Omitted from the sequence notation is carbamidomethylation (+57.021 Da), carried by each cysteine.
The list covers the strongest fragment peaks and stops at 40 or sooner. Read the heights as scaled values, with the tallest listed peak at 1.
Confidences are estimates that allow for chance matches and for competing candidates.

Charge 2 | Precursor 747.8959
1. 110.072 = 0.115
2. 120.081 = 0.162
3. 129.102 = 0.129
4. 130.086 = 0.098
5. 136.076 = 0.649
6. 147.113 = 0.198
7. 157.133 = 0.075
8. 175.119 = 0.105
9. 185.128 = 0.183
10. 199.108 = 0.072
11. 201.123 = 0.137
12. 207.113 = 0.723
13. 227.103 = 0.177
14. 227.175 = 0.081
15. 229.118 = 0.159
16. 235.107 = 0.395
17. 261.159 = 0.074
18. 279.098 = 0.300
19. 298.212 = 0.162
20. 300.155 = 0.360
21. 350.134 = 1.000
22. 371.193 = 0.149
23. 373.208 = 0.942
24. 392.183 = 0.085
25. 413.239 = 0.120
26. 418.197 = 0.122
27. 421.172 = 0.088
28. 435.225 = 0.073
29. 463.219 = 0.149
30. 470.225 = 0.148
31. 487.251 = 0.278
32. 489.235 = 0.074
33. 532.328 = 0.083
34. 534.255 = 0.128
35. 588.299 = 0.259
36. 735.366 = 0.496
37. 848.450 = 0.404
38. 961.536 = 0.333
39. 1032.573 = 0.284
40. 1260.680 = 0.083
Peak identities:
- 147.113: y1
- 373.208: y3
- 487.251: y4
- 588.299: y5
- 735.366: y6
- 848.450: y7
- 961.536: y8
- 1032.573: y9
- 1260.680: y11
- 235.107: b2
- 350.134: b3
- 463.219: b4
- 534.255: b5
- 129.102: y1-H2O
- 130.086: y1-NH3
- 470.225: y4-NH3
- 207.113: a2
- 435.225: a4
- 157.133: internal LA-CO
- 185.128: internal LA
- 199.108: internal PE-CO
- 201.123: internal DL-CO
- 227.103: internal PE
- 227.175: internal LL
- 229.118: internal DL
- 261.159: internal LF
- 279.098: internal YD
- 298.212: internal LAL
- 300.155: internal DLA
- 392.183: internal YDL
- 413.239: internal DLAL
- 120.081: Imm-F
- 136.076: Imm-Y
Suggested sequence: AYDLALLFTNPEK
Match probability: 99%
Mods: none
Elemental formula: C70H107N15O21
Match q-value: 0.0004
Precursor neutral mass: 1493.777 Da
Residues the ladder does not order: A1-Y2, P11-E12

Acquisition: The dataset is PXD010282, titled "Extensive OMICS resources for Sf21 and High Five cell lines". The study covers Spodoptera frugiperda and Trichoplusia ni. Experimental condition: strain: Sf21; material: cells; extract: tryptic peptides, high pH reversed-phase prefractionated; method: MaxQuant Andromeda peak list, HCD FTMS. The protein sample was treated with trypsin for digestion. Peaks come from MaxQuant's processed lists, in which most multiply charged fragments are given as 1+.